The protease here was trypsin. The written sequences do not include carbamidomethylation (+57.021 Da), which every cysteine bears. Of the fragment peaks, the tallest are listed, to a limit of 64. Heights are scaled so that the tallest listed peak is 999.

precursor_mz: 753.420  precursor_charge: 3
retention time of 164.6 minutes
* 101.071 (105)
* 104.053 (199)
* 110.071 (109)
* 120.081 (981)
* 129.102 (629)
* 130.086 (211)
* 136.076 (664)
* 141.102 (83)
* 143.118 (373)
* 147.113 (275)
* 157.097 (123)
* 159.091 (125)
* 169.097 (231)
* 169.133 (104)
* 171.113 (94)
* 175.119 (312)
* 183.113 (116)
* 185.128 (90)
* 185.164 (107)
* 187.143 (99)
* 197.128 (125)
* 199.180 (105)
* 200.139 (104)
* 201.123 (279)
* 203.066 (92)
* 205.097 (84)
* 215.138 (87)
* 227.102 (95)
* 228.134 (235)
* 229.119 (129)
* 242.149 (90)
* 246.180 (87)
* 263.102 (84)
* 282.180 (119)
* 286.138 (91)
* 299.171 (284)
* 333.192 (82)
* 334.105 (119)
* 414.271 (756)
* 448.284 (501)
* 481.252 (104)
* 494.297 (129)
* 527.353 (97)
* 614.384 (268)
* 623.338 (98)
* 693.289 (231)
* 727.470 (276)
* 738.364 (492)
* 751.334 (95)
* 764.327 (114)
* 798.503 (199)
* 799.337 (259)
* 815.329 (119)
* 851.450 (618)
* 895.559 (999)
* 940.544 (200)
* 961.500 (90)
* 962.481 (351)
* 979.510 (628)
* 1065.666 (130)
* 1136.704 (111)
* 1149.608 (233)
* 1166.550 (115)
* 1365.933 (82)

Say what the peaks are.
ion	m/z
y9	895.559
y4	414.271
Y immonium	136.076
y1-H2O	129.102
y9²⁺	448.284
internal-AIN	299.171
y2-NH3	201.123
y7	727.470
y1	147.113
y6	614.384
b6-H2O	693.289
y1-NH3	130.086
y8	798.503
M immonium	104.053
y11	1065.666
internal-LPA	282.180
b3	334.105
b7-H2O	764.327
y12	1136.704
y2-H2O	200.139
y5	527.353
b2	203.066
internal-LAG	242.149

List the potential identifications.
SDMYTIAINLAGLPALSLPVAK (confident)

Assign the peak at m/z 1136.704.
m/z 1136.704 is due to y12, that is, the last 12 residues (AGLPALSLPVAK), charge 1+.

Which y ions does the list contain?
y1, y4, y5, y6, y7, y8, y9, y11 and y12.